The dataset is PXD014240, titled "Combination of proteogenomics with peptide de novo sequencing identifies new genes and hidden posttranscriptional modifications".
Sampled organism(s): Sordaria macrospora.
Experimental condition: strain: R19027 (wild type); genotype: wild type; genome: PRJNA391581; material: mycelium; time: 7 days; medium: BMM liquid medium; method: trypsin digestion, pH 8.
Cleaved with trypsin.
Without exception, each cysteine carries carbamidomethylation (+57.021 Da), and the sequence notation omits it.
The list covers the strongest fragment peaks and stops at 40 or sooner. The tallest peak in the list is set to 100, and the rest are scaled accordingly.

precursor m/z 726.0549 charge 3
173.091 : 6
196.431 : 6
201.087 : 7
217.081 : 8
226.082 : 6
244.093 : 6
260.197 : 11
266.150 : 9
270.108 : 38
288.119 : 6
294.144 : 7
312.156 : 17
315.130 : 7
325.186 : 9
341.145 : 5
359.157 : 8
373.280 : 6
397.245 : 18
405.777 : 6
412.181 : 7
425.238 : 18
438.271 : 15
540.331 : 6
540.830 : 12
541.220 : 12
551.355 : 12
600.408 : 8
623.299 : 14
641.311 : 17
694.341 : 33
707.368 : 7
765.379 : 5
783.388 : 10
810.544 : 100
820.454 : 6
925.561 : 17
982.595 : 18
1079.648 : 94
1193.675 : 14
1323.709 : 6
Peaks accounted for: {"260.20": "y2 +LK", "373.28": "y3 +I", "600.41": "y5 +NL", "810.54": "y7 +PL", "405.78": "y7^2", "925.56": "y8 +D", "982.60": "y9 +G", "1079.65": "y10 +P", "540.33": "y10^2", "1193.68": "y11 +N", "312.16": "b3 +[Gln->pyro-Glu]-QSL", "425.24": "b4 +L", "641.31": "b6 +DT", "783.39": "b8 +AA", "294.14": "b3-H2O", "623.30": "b6-H2O", "694.34": "b7-H2O", "765.38": "b8-H2O", "397.25": "a4", "173.09": "internal TA", "201.09": "internal AE", "217.08": "internal DT", "226.08": "internal EN-H2O", "244.09": "internal EN", "270.11": "internal PGD", "288.12": "internal DTA", "315.13": "internal AEN", "325.19": "internal PLN", "341.15": "internal ENP", "359.16": "internal DTAA", "412.18": "internal AENP", "438.27": "internal PLNL", "551.36": "internal PLNLI"}
Top hit: [Gln->pyro-Glu]-QSLLDTAAAENPGDPLNLILK
Confidence: 99%
PTMs: cyclisation to pyroglutamate on the N-terminus | Chemical formula: C96H158N24O33 | Monoisotopic mass: 2175.1423 Da | Precursor error: +0.3 ppm | Matched intensity: 91% | Cleavages seen: 12 of 20 | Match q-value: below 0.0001 | Precursor neutral mass: 2175.143 Da | Order not shown by the fragments: Q1-L3, D5-T6, A9-E10, P15-L16, N17-L18, L20-K21